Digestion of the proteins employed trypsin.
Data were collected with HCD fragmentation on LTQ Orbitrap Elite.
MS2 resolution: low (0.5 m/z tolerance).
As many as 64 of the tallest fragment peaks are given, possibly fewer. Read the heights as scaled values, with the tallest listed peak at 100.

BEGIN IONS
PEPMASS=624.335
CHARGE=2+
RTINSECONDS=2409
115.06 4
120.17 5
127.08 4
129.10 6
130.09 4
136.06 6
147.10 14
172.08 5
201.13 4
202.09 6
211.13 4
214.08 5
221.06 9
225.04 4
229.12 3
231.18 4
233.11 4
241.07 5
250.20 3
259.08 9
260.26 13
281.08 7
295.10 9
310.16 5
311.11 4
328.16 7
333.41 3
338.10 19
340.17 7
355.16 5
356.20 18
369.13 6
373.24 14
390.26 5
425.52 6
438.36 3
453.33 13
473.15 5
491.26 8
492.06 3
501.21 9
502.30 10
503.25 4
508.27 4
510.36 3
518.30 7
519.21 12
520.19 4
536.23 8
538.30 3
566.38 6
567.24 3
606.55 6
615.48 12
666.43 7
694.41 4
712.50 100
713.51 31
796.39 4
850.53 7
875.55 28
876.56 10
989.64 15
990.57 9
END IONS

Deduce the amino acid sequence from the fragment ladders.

Neutral mass 1246.655 Da (precursor m/z 624.335, 2+).

Beginning at water plus a proton (19.018), read the y ions from the C-terminus:
y1 147.10: +128.08 = K/Q
y2 260.26: +113.16 = L/I
y4 502.30: +242.04 = a gap that could be E + L/I, or K/Q + N
y5 615.48: +113.18 = L/I
y6 712.50: +97.02 = P
y7 875.55: +163.05 = Y
y8 989.64: +114.09 = N
Last y ion to whole peptide (MH+): 258.02 = possibly E + E

Starting from a proton (1.007), the b series reads from the N-terminus:
b 115.06: +114.05 = possibly N, or G + G
b 172.08: +57.02 = G
b 259.08: +87.00 = S
b 536.23: +277.15 = a gap that could be N + Y

The steps fix <gap 114.05>GSNYPL<gap 242.04>L(K/Q), where a mass stands for residues that they leave open. L stands for leucine or isoleucine, which have the same mass.

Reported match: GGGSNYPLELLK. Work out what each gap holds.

The gap of 114.05 is GG, calculated 114.043.
The gap of 242.04 is EL, calculated 242.127.
Whole peptide: calculated 1246.656 Da, measured 1246.655.

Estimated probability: 99%
Marked peaks:
b2: 115.06
y1-H2O: 129.10
imm. Y: 136.06
y1: 147.10
b3: 172.08
a4: 231.18
b4-H2O: 241.07
b4: 259.08
y2: 260.26
b5-H2O: 355.16
b5-NH3 or y3-NH3: 356.20
b5 or y3: 373.24
y4: 502.30
y4 isotope: 503.25
a6: 508.27
b6-H2O: 518.30
b6-NH3: 519.21
b6-NH3 isotope: 520.19
b6: 536.23
y5: 615.48
y6-H2O: 694.41
y6: 712.50
y6 isotope: 713.51
y7: 875.55
y7 isotope: 876.56
y8: 989.64
y8 isotope: 990.57